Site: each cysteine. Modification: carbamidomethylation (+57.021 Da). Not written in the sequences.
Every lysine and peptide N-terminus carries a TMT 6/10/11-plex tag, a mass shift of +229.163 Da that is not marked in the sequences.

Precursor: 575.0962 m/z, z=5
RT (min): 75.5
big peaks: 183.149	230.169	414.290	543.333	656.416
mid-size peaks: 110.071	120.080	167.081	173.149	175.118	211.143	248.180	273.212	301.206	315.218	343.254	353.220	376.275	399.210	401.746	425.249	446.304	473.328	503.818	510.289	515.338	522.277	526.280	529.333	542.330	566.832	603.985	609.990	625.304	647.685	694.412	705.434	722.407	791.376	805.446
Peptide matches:
1) ALELPLAASSIPRPRT(+79.97)PS(+79.97)PESHR, probability 0.50
2) ALELPLAAS(+79.97)SIPRPRTPS(+79.97)PESHR, probability 0.20
3) ALELPLAASS(+79.97)IPRPRTPS(+79.97)PESHR, probability 0.15
4) something unlisted, probability 0.15
Protein match: Microtubule-associated protein 1S (MAP1S, Q66K74)
Protein's organism: Homo sapiens
Precursor neutral mass: 2870.445 Da
Marked peaks for the first candidate: Imm-H (110.071), y1+ (175.118), internal LP-CO (183.149), internal LP (211.143), intact tag (230.169), a1+ (273.212), b1+ (301.206), internal PLAA (353.220), y3+ (399.210), b2+ (414.290), a3+ (515.338), b3+ (543.333), y5+ (625.304), b4+ (656.416), y7-H3PO4+ (791.376)

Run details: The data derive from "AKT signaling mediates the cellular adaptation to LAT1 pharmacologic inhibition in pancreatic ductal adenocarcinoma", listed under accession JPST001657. The sample was sourced from Homo sapiens. Enzyme: trypsin. Acquired on Q Exactive.